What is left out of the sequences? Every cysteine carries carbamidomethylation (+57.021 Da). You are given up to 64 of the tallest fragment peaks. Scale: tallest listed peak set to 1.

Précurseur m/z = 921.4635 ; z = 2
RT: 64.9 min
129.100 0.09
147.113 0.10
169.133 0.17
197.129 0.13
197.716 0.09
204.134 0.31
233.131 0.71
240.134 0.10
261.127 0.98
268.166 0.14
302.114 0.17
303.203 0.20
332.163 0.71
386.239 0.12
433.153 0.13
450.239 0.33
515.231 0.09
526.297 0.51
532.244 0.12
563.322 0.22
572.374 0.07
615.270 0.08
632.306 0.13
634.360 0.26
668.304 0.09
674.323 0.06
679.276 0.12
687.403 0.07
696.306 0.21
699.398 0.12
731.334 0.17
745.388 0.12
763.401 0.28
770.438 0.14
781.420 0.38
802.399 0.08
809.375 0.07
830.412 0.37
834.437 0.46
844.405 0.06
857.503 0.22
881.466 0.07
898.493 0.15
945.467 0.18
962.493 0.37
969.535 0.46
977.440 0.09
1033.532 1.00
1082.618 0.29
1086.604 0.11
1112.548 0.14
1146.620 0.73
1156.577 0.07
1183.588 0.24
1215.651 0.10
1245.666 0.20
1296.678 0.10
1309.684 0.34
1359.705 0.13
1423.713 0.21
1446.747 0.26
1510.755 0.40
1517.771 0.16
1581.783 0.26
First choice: M[Oxidation]LASNYLAQAEALM[Oxidation]VGK
Reliability: 0.99
Lower-ranked matches: n/a
Error: +3.3 ppm; Explained intensity: 69%; Cleavages seen: 15 of 16; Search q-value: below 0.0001; Protein: Glucose-6-phosphate isomerase (SMACR_00816, A0A8S9A3C7); Protein positions: 436-452; Precursor neutral mass: 1840.912 Da; Residues whose order the peaks leave open: M1-L2
Peaks accounted for: 129.100 (y(1)-H2O), 147.113 (y(1)), 197.129 (b(2)-CH4SO), 204.134 (y(2)), 233.131 (a(2)), 261.127 (b(2)), 268.166 (b(3)-CH4SO), 303.203 (y(3)), 332.163 (b(3)), 386.239 (y(4)-CH4SO), 450.239 (y(4)), 515.231 (b(5)-H2O), 563.322 (y(5)), 632.306 (b(6)-CH4SO), 634.360 (y(6)), 668.304 (a(6)), 679.276 (b(6)-NH3), 696.306 (b(6)), 745.388 (y(7)-H2O), 763.401 (y(7)), 770.438 (y(8)-CH4SO), 834.437 (y(8)), 898.493 (y(9)-CH4SO), 945.467 (y(9)-NH3), 962.493 (y(9)), 969.535 (y(10)-CH4SO), 1033.532 (y(10)), 1082.618 (y(11)-CH4SO), 1146.620 (y(11)), 1309.684 (y(12)), 1423.713 (y(13)), 1510.755 (y(14)), 1581.783 (y(15))

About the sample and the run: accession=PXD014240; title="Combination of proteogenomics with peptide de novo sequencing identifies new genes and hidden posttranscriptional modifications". The sample analysed here came from Sordaria macrospora. Sample conditions: strain: R19027 (wild type); genotype: wild type; genome: PRJNA391581; material: mycelium; time: 7 days; medium: BMM liquid medium; method: trypsin digestion, pH 8. Protein digestion was performed with trypsin.